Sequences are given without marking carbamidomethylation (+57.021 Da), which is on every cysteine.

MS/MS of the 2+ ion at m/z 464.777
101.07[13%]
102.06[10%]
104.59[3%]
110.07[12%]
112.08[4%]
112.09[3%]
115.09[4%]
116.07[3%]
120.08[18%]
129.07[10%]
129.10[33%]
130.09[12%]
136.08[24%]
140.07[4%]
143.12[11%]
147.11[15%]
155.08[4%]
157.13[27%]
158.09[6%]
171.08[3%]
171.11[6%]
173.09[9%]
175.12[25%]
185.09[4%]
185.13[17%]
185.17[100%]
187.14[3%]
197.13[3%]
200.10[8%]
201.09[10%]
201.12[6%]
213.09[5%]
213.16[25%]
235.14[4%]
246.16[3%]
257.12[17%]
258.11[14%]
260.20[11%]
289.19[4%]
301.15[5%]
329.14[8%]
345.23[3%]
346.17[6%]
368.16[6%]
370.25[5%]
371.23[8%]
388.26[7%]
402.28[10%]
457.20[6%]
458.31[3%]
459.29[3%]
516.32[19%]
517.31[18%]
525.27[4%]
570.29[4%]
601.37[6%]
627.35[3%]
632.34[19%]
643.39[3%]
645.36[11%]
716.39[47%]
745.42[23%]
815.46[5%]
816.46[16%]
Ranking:
* LVAEGAQLK: 0.99
Formula: C41H73N11O13 | Theoretical neutral mass: 927.5389 Da | Backbone bonds with an ion: 8 of 8 | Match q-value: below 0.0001 | Protein match: ABC transporter, substrate-binding protein, family 7 (L490_1942, A0ABR4RFF2) | Organism: Bordetella bronchiseptica
Ion assignments:
a2 185.17
y7 716.39
y1-H2O 129.10
b2 213.16
y5 516.32
internal-GAQ 257.12
y1 147.11
internal-AEG 258.11
imm(Q) 101.07
y1-NH3 130.09
y2 260.20
y6 645.36
imm(E) 102.06
y3-NH3 371.23
internal-AEGA 329.14
y3 388.26
y8 815.46
y3-H2O 370.25
y4 459.29
y6-H2O 627.35

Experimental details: The sample comes from Bordetella bronchiseptica. Sample details: material: cells; medium: Stainer-Scholte medium. Digestion was done with trypsin. The experiment used Q Exactive as its mass spectrometer.